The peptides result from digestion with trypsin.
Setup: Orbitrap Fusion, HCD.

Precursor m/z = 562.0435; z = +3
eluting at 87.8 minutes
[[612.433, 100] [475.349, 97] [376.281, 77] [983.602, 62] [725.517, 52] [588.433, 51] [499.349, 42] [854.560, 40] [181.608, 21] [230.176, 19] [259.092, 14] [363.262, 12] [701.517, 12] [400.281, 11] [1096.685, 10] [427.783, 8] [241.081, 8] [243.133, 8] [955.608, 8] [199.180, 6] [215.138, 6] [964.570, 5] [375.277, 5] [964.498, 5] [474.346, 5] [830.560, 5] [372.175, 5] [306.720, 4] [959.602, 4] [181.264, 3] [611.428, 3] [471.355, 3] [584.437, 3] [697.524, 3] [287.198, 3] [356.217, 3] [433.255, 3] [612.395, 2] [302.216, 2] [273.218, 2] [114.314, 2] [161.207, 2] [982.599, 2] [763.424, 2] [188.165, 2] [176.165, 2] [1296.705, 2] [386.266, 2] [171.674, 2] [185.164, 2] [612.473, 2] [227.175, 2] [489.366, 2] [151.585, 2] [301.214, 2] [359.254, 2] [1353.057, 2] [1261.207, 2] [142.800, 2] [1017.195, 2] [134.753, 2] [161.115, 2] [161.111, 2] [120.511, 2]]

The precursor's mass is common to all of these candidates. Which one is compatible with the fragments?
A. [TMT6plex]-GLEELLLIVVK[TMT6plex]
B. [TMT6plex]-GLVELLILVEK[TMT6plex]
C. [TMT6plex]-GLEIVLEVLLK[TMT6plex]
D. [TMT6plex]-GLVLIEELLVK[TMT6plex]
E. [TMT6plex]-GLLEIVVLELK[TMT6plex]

Answer: D ([TMT6plex]-GLVLIEELLVK[TMT6plex]). Per candidate, the matched b and y ions number 3 for A, 5 for B, 7 for C, 13 for D and 5 for E.

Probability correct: 99%
Interpreted peaks: 287.198: b1 | 359.254: y1-NH3 | 376.281: y1 | 400.281: b2 | 471.355: a3 | 475.349: y2 | 499.349: b3 | 584.437: a4 | 588.433: y3 | 612.433: b4 | 697.524: a5 | 701.517: y4 | 725.517: b5 | 830.560: y5 | 854.560: b6 | 955.608: a7 | 959.602: y6 | 983.602: b7 | 1096.685: b8